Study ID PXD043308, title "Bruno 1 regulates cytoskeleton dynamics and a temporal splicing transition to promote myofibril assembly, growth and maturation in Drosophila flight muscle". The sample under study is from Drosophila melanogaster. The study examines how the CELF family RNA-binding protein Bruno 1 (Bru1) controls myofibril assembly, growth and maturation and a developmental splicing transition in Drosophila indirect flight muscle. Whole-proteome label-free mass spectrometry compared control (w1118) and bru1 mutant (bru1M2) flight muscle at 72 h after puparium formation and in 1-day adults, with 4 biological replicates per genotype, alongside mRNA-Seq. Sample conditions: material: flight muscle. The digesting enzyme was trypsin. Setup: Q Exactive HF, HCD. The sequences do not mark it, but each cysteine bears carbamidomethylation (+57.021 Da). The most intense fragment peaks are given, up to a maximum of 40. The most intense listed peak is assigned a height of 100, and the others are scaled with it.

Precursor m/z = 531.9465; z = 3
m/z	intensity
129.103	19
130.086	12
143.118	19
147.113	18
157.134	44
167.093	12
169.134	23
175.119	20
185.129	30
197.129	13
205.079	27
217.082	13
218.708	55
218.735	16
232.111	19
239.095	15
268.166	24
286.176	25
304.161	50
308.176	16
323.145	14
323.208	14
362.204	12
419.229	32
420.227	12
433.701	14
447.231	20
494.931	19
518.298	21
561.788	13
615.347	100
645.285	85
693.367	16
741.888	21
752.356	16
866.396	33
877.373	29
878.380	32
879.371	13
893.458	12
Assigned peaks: y1-H2O 129.103, y1-NH3 130.086, y1 147.113, a2 232.111, y7²⁺ 308.176, y4 362.204, y5 419.229, b7²⁺ 433.701, y6 518.298, y7 615.347, b6 752.356, b7 866.396
Sequence: CVQHLNNIPVGTGGK (confidence 0.99)
Theoretical neutral mass: 1592.8093 Da | Precursor mass error: +5.2 ppm | Matched intensity: 31% | Bonds covered: 7 of 14 | Protein: Smooth, isoform T (sm, A0A0B4K7I2) | Protein positions: 371-385 | Order taken from the database: C1-N6, T12-G14